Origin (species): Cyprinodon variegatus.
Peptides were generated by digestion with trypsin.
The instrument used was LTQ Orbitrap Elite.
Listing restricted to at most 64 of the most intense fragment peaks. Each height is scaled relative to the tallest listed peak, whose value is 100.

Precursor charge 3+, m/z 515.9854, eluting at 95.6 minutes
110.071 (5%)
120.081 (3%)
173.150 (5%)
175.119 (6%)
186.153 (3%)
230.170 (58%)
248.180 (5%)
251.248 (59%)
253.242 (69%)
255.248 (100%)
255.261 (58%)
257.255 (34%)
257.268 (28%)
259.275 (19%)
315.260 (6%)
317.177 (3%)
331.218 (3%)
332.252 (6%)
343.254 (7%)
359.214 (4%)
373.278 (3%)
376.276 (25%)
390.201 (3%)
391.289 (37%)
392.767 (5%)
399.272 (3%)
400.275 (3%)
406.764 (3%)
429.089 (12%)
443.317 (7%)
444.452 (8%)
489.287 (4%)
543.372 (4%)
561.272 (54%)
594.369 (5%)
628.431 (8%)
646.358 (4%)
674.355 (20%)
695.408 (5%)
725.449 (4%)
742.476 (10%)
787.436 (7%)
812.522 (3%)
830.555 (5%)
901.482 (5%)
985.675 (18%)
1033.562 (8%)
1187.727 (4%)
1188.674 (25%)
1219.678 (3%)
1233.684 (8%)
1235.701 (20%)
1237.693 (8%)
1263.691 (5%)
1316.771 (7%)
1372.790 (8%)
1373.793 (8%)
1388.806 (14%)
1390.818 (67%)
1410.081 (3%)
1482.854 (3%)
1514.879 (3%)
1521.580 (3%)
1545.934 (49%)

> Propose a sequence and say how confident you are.
(+229.16)-ESDLLNLRK(+229.16), 0.99

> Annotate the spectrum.
tag ion = 230.170, a1 = 331.218, b1 = 359.214, y1 = 376.276, b3 = 561.272, y8(2+) = 594.369, y3-17 = 628.431, a4 = 646.358, b4 = 674.355, y4-17 = 742.476, b5 = 787.436, b6 = 901.482, y6 = 985.675, y8 = 1187.727, p = 1545.934

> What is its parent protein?
Transketolase (A0A3Q2CQS2), residues 94 to 102.

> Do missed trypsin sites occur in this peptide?
1 (after R8).

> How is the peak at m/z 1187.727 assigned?
The identity of the m/z 1187.727 peak is y8: the last 8 residues (SDLLNLRK), charge 1+.

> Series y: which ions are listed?
y1, y6 and y8.